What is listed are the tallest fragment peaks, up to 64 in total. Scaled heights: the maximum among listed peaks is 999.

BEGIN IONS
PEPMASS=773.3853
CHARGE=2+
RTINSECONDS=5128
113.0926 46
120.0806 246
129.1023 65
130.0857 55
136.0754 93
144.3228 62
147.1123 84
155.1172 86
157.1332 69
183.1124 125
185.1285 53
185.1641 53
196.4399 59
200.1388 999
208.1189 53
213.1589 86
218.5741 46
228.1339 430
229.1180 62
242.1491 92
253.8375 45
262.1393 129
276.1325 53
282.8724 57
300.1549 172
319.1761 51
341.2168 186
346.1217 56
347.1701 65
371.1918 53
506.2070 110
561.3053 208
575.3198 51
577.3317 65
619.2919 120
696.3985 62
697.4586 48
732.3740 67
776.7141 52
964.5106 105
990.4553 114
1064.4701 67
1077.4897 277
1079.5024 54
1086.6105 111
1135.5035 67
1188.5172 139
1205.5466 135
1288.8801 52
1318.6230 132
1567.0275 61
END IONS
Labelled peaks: 147.1123 (y1 +K), 262.1393 (y2 +D), 506.2070 (y4 +DE), 619.2919 (y5 +L), 732.3740 (y6 +L), 990.4553 (y8 +EE), 1077.4897 (y9 +S), 1205.5466 (y10 +Q), 1318.6230 (y11 +L), 228.1339 (b2 +NI), 341.2168 (b3 +L), 129.1023 (y1-H2O), 130.0857 (y1-NH3), 1188.5172 (y10-NH3), 200.1388 (a2), 229.1180 (int. LD), 242.1491 (int. LQ), 346.1217 (int. SEE)
Candidate: NILQSEELLDEDK (near certain)
Modified residues: none
Chemical formula: C65H108N16O27
Cleavages seen: 9 of 12
Protein: Envoplakin-like (LOC115575925, A0A671U1Y1)
Location: 35-47
Neutral mass: 1544.756 Da

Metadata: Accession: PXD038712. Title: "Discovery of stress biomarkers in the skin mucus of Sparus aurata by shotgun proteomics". The sample comes from Sparus aurata. Sample details: material: skin mucus; treatment: hypoxia. The protease here was trypsin. The instrument used was Q Exactive.